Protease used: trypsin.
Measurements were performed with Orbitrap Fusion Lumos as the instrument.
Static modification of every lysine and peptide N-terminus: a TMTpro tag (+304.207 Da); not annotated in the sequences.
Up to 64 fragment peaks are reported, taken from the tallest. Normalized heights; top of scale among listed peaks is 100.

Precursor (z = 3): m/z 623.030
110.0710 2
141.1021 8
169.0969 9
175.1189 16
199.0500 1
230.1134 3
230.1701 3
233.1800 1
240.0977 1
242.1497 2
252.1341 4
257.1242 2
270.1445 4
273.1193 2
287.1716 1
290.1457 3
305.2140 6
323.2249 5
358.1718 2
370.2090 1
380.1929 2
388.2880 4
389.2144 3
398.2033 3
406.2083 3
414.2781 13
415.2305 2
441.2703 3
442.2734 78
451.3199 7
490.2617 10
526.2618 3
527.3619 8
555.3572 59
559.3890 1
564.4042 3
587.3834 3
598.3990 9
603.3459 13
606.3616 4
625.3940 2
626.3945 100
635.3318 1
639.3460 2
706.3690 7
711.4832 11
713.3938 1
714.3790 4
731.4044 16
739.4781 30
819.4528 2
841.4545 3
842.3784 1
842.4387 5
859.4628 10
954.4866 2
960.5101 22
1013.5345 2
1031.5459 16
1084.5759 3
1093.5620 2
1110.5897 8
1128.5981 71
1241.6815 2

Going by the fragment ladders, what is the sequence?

In neutral form, the 3+ precursor at m/z 623.030 has a mass of 1866.068 Da.

y series, read from the C-terminus, starting from water plus a proton (19.018):
y1 175.1189: +156.1011 = R
y2 290.1457: +115.0268 = D
y3 389.2144: +99.0687 = V
y4 490.2617: +101.0473 = T
y5 603.3459: +113.0842 = L/I
y6 731.4044: +128.0585 = Q
y7 859.4628: +128.0584 = Q
y8 960.5101: +101.0473 = T
y9 1031.5459: +71.0358 = A
y10 1128.5981: +97.0522 = P
y11 1241.6815: +113.0834 = L/I
From the end of the y ladder to the whole peptide (MH+): 625.39 = residues left unassigned

b ladder, starting at 1.007 for a proton, read from the N-terminus:
b1 442.2734: +441.2661 = H with the terminal +304.21
b2 555.3572: +113.0838 = L/I
b3 626.3945: +71.0373 = A
b4 739.4781: +113.0836 = L/I

The match is the peptide HLAIPATQQLTVDR. Its calculated mass is 1866.065 Da. Caveat: nothing in these steps tells L from I.

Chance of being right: 99%
Annotation:
110.0710,immonium H
141.1021,int. PA-CO
169.0969,int. PA
175.1189,y1
230.1134,int. TQ
242.1497,int. QL
252.1341,int. PAT-H2O
257.1242,int. QQ
270.1445,int. PAT
273.1193,y2-NH3
290.1457,y2
305.2140,whole tag
358.1718,int. TQQ
370.2090,int. QQL
389.2144,y3
398.2033,int. PATQ
414.2781,a1
442.2734,b1
490.2617,y4
526.2618,int. PATQQ
527.3619,a2
555.3572,b2
598.3990,a3
603.3459,y5
626.3945,b3
639.3460,int. PATQQL
711.4832,a4
714.3790,y6-NH3
731.4044,y6
739.4781,b4
841.4545,y7-H2O
842.4387,y7-NH3
859.4628,y7
960.5101,y8
1013.5345,y9-H2O
1031.5459,y9
1110.5897,y10-H2O
1128.5981,y10
1241.6815,y11